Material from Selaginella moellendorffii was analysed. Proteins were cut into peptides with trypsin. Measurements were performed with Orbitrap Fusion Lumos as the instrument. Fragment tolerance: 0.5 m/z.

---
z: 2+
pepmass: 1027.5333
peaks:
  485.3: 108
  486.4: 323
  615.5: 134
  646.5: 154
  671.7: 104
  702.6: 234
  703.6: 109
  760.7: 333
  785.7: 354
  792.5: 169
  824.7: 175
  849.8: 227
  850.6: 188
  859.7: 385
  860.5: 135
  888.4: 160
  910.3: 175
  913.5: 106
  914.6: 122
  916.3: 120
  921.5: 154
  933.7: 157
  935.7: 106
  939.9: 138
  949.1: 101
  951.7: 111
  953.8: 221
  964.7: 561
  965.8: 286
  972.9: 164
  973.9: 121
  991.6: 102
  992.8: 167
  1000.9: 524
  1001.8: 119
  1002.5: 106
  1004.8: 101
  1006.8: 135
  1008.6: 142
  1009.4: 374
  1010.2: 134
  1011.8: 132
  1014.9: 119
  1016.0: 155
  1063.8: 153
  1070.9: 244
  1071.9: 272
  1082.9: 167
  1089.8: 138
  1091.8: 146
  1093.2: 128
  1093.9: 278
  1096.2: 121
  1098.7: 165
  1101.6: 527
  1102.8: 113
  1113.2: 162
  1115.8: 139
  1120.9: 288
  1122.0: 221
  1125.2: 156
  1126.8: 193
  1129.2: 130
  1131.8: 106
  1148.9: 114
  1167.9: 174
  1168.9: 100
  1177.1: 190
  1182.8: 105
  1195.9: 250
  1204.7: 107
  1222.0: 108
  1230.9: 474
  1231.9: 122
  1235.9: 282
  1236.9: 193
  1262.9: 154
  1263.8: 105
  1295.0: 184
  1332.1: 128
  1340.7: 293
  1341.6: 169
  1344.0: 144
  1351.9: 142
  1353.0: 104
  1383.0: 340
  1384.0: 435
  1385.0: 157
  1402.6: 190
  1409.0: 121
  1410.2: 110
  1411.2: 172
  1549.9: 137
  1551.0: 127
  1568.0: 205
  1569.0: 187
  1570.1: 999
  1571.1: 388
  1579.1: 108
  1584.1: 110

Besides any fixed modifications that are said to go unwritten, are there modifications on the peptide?
No, none to report.

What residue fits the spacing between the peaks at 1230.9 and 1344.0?
Measured gap 113.1 versus residue mass 113.1: a match to leucine or isoleucine (L/I).

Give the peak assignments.
m/z 646.5: y6
m/z 760.7: y7
m/z 785.7: y14++
m/z 824.7: b7
m/z 859.7: y8
m/z 860.5: y8 13C
m/z 935.7: b8-H2O
m/z 953.8: b8
m/z 972.9: y9
m/z 973.9: y9 13C
m/z 1195.9: b10
m/z 1230.9: y11
m/z 1231.9: y11 13C
m/z 1295.0: b11
m/z 1344.0: y12
m/z 1409.0: b12
m/z 1410.2: b12 13C
m/z 1570.1: y14
m/z 1571.1: y14 13C
m/z 1579.1: b14

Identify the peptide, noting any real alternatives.
LLEEPEIEEIVNGIEAEK (high)

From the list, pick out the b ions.
b7, b8, b10, b11, b12 and b14.

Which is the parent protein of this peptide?
Proteasome subunit alpha type (SELMODRAFT_145179, D8QYL1), residues 219 to 236.

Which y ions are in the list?
y6, y7, y8, y9, y11, y12 and y14.

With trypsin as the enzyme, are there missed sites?
Missed cleavages: none.